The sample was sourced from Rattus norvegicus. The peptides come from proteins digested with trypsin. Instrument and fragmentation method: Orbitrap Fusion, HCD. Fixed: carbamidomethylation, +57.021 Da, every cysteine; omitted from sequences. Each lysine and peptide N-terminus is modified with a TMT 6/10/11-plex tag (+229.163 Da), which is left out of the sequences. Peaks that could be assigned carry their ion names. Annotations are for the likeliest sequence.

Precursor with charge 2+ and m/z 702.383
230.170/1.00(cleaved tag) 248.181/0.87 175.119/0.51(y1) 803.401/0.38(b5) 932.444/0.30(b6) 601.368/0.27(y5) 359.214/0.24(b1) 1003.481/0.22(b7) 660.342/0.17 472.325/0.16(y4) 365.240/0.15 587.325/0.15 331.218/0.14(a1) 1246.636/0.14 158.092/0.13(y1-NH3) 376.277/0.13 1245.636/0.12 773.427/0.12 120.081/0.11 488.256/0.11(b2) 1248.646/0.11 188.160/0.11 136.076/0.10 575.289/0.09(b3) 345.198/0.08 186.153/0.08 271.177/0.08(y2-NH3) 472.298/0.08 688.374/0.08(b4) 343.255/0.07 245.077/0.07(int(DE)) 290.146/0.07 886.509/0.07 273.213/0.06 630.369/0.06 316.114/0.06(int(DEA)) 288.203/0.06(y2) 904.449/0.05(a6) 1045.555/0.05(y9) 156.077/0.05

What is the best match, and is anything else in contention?
1. EESLDEALLR, probability 0.99

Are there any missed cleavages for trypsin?
No missed sites.

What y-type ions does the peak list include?
y1, y2, y4, y5 and y9.

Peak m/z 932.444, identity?
Ion: b6. m/z: 932.444. Corresponds to the first 6 residues (EESLDE), charge 1+.